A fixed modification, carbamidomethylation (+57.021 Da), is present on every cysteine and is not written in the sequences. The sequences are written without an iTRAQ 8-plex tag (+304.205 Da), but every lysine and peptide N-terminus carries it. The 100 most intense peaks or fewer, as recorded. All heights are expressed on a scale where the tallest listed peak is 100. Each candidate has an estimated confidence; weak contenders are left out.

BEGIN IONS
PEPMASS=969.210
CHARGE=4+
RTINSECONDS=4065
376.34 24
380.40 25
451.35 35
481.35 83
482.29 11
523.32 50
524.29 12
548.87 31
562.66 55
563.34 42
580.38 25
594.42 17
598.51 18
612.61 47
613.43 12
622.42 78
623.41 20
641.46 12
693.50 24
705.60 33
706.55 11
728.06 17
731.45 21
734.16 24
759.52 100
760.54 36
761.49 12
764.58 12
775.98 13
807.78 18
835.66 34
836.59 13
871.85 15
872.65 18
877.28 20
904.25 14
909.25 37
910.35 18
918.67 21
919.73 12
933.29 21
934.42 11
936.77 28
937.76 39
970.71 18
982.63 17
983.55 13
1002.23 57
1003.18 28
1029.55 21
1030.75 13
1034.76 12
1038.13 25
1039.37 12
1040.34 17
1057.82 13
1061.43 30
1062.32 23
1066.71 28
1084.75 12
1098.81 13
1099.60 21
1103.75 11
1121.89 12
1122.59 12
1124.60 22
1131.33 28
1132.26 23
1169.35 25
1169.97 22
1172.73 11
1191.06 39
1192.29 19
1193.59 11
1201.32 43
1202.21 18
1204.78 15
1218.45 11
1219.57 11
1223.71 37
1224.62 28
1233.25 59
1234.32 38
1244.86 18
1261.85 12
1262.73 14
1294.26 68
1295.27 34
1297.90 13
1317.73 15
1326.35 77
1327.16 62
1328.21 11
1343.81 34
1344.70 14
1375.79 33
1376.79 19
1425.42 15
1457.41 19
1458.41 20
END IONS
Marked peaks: 451.35 y1 +K | 580.38 y2 +E | 693.50 y3 +L | 764.58 y4 +A | 982.63 y6 +M(ox)A | 1002.23 y15²⁺ | 1066.71 y16²⁺ +E | 1131.33 y17²⁺ +E | 376.34 b1 +A | 523.32 b2 +F | 622.42 b3 +V | 759.52 b4 +H | 380.40 b4²⁺ | 1029.55 b15²⁺ | 594.42 a3 | 731.45 a4 | 835.66 y5 or y12²⁺ | 524.29 b2 iso1 | 623.41 b3 iso1 | 760.54 b4 iso1 | 983.55 y6 iso1
Top hit: AFVHW(diox)YVGEGMEEGEFSEAREDM(ox)AALEK
Probability correct: 60%
Could also be: AFVHWYVGEGM(diox)EEGEFSEAREDM(ox)AALEK (25%); something else (15%)
Precursor neutral mass: 3872.811 Da

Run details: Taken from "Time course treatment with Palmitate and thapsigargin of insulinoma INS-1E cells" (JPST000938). This one is from Rattus rattus. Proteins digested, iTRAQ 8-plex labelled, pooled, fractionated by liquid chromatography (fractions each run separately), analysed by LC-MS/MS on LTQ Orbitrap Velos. Conditions of this sample: material: INS-1E insulinoma cells; strain: INS-1E. The peptides come from proteins digested with trypsin. Which instrument and fragmentation? LTQ Orbitrap Velos and CID. Fragments were measured at unit resolution, so match them within 0.5 m/z.